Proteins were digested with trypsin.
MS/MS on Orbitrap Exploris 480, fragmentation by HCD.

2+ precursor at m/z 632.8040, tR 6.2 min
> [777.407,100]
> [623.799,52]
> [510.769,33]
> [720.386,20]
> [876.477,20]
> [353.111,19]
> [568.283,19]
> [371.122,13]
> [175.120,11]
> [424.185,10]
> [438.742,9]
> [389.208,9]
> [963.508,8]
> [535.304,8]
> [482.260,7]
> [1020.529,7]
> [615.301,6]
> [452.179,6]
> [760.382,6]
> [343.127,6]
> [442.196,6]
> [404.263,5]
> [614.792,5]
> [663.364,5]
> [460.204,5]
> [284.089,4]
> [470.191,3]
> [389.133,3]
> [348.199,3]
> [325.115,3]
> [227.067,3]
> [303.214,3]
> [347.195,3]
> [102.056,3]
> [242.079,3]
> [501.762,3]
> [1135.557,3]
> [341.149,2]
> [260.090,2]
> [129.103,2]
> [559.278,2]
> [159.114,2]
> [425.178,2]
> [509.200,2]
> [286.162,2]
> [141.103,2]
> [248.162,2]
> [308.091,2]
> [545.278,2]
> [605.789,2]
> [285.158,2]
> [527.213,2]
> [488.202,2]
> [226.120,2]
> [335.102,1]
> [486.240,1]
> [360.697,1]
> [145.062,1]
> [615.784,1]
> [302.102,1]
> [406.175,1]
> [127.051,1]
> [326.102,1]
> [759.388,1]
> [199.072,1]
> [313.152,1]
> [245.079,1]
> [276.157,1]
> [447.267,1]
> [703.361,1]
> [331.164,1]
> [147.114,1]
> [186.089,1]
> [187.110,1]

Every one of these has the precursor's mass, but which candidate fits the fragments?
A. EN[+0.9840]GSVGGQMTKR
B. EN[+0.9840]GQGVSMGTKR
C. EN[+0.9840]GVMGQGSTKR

Answer: A
For the b and y ions, the match counts are 21 for A, 11 for B and 11 for C.

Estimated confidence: near certain
Fragment annotation: {"a1": 102.056, "GS-H2O internal": 127.051, "GS internal": 145.062, "SV-CO internal": 159.114, "y1": 175.120, "GQ internal": 186.089, "SV internal": 187.110, "b2-H2O": 227.067, "N[+0.9840]GS-H2O internal": 242.079, "b2": 245.079, "N[+0.9840]GS internal": 260.090, "b3-H2O": 284.089, "b3": 302.102, "y2": 303.214, "y6²⁺": 360.697, "b4-H2O": 371.122, "b4": 389.133, "y7²⁺": 389.208, "y3": 404.263, "y8²⁺": 438.742, "a5": 460.204, "b5-H2O": 470.191, "y9²⁺": 482.260, "b5": 488.202, "y10-H2O²⁺": 501.762, "y10²⁺": 510.769, "b6-H2O": 527.213, "y4": 535.304, "y11-H2O²⁺": 559.278, "y11²⁺": 568.283, "parent-H2O²⁺": 623.799, "y5": 663.364, "y6-NH3": 703.361, "y6": 720.386, "y7-NH3": 760.382, "y7": 777.407, "y8": 876.477, "y9": 963.508, "y10": 1020.529, "y11": 1135.557}